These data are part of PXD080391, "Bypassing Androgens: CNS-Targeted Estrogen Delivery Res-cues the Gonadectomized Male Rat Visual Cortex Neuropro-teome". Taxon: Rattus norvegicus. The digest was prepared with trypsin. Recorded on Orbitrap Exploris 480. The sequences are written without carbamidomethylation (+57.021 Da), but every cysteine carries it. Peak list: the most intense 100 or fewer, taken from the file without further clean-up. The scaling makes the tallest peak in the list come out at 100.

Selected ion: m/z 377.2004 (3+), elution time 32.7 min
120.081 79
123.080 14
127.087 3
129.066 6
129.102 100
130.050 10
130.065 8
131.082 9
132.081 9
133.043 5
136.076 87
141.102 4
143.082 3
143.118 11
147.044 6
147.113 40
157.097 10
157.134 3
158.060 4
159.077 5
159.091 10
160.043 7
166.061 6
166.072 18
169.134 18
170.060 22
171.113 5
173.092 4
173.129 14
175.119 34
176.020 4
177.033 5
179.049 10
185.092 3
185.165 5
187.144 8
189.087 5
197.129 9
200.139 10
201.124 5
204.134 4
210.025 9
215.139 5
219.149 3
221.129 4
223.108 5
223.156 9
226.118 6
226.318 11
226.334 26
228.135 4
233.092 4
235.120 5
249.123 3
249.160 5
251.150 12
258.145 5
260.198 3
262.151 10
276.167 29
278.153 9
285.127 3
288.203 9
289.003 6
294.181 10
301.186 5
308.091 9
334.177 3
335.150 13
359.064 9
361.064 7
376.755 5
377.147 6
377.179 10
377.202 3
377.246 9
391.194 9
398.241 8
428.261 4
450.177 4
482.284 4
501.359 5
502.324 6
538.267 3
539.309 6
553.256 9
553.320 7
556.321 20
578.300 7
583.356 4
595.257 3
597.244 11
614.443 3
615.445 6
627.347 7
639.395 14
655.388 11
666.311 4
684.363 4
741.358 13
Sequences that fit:
1) ASTDKYAVFK: firm, 99%
Mods: none; Monoisotopic mass: 1128.5815 Da; Error: -1.9 ppm; Explained intensity: 33%; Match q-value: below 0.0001; From protein: Synergin gamma (Synrg, Q9JKC9); Precursor neutral mass: 1128.579 Da; Order not shown by the fragments: A1-S2, T3-K5
Peak labels:
  120.081 imm F
  129.102 y1-H2O
  131.082 a2
  136.076 imm Y
  147.113 y1
  159.077 b2
  197.129 y3²⁺
  294.181 y2
  334.177 internal-YAV
  377.202 precursor³⁺
  627.347 y5
  666.311 b6